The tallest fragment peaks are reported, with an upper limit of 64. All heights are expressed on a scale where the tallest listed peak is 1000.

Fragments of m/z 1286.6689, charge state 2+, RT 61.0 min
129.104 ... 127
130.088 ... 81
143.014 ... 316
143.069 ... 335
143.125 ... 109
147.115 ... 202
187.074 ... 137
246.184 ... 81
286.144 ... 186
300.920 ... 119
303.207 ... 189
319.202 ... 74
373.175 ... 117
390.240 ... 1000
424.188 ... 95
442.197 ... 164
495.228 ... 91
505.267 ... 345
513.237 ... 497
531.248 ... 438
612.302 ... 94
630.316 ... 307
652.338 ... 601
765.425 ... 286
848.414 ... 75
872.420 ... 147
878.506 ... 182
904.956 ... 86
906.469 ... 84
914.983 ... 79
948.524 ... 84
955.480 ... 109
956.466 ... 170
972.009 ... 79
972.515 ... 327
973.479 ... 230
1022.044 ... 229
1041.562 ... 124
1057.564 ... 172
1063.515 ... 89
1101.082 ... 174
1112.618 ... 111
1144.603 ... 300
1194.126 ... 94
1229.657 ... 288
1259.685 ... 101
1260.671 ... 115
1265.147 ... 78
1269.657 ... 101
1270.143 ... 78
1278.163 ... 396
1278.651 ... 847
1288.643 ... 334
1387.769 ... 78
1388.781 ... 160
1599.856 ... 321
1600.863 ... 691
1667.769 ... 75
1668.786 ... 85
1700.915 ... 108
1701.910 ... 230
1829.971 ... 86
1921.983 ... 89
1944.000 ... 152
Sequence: DAVSSAVNQTPDKFAYLIFDSGVK
Match probability: 99%
Runners-up: n/a
PTMs: none
Chemical formula: C116H178N28O38
Intensity explained: 52%
Bonds covered: 20 of 23
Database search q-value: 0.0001
Source protein: Flavocytochrome c (RAK27_07835, A0AAW9K2B2)
Location: 340-363
Measured neutral mass: 2571.323 Da
Order taken from the database: D1-A2, S5-A6, P11-D12
Matched peaks: 390.240 (y4) | 652.338 (y6) | 513.237 (b6-H2O) | 531.248 (b6) | 1278.163 (parent-NH3++) | 505.267 (y5) | 1599.856 (y14) | 630.316 (b7) | 765.425 (y7) | 973.479 (b10) | 147.115 (y1) | 303.207 (y3) | 286.144 (b3) | 878.506 (y8) | 442.197 (b5-H2O) | 872.420 (b9) | 187.074 (b2) | 129.104 (y1-H2O) | 1041.562 (y9) | 373.175 (b4) | 1112.618 (y10) | 1700.915 (y15) | 1259.685 (y11) | 612.302 (b7-H2O) | 906.469 (y16-NH3++) | 246.184 (y2) | 130.088 (y1-NH3) | 972.009 (y17++) | 914.983 (y16++) | 1387.769 (y12)

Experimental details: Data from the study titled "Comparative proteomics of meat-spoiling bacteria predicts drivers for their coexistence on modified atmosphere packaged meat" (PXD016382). Conditions of this sample: material: bacterial cells; medium: meat simulation medium; time: exponential growth phase. Proteins were subjected to digestion with trypsin. How were the spectra acquired? On Q Exactive HF-X, using HCD.